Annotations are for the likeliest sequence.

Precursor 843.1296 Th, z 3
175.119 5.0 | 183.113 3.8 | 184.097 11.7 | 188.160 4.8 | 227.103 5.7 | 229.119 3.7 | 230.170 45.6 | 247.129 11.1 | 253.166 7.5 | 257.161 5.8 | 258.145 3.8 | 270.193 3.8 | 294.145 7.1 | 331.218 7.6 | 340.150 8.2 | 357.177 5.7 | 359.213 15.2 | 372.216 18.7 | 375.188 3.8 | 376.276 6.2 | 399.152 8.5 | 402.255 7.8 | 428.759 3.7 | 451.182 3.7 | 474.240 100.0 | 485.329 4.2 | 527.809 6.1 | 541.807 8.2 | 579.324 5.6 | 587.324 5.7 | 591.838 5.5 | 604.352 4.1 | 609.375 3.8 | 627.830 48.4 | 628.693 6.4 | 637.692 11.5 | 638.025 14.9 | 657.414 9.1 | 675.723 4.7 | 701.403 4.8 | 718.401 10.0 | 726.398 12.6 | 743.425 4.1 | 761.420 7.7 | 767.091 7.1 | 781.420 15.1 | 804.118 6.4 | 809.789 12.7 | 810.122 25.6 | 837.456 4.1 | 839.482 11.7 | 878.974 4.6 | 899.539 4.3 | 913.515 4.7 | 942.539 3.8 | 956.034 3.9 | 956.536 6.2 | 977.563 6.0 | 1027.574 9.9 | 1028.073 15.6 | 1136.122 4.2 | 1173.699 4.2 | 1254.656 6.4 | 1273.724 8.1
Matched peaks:
  227.103 int(PE)
  229.119 int(DL)
  230.170 whole tag
  270.193 int(LR)
  331.218 a1
  359.213 b1
  372.216 b4²⁺
  376.276 y1
  399.152 int(PEGD)
  428.759 b5²⁺
  474.240 b2
  541.807 b7²⁺
  587.324 b3
  627.830 b9²⁺
  726.398 b4-NH3
  743.425 b4
  837.456 prec-NH3³⁺
  839.482 b5-NH3
  1027.574 y15²⁺
  1028.073 y15²⁺ 13C
  1254.656 b9
  1273.724 y8
Sequence: [TMT6plex]-EDLRLPEGDLGK[Succinyl]EIEQK[TMT6plex], probability 0.25
Neutral mass: 2526.367 Da

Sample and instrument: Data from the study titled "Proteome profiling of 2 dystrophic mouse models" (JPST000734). Taxon: Mus musculus. Protease used: trypsin. Data were collected with HCD fragmentation on Q Exactive.